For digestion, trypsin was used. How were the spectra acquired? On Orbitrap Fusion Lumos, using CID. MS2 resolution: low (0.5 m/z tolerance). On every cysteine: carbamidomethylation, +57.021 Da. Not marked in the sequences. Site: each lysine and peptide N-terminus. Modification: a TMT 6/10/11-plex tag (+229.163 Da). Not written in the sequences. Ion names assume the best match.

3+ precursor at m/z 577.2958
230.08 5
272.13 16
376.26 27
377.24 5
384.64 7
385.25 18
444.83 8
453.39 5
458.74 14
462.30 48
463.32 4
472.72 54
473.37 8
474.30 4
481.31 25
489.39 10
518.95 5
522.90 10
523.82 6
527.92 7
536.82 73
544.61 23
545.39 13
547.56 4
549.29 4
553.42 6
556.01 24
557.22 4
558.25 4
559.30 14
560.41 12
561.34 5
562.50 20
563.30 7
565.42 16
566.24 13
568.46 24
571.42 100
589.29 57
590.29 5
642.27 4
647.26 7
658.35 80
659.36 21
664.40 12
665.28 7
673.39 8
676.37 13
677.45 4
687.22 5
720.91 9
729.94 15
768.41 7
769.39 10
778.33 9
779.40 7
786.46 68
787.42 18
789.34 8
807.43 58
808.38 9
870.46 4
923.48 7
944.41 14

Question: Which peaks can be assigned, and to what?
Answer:
272.13  y2 +PR
385.25  y3 +L
658.35  y5 +SW
786.46  y6 +Q
923.48  y7 +H
462.30  y7^2
589.29  b3 +MID
676.37  b4 +S
807.43  b5 +M
944.41  b6 +H
472.72  b6^2
536.82  b7^2 +Q
673.39  b9^2 +SW
729.94  b10^2 +L
778.33  b11^2 +P
768.41  y6-18
789.34  b5-18
664.40  b9-18^2
720.91  b10-18^2
769.39  b11-18^2 or y6-17
590.29  b3 isotope
659.36  y5 isotope
677.45  b4 isotope
787.42  y6 isotope
808.38  b5 isotope

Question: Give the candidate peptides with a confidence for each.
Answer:
1. MIDSMHQSWLPR [0.99]

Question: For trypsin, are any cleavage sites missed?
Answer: No missed cleavages.

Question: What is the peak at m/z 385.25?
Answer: The ion at m/z 385.25 is y3, corresponding to the last 3 residues (LPR), charge 1+.

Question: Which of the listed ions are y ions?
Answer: y2, y3, y5, y6 and y7.

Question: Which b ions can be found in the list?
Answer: b3, b4, b5, b6, b7, b9, b10 and b11.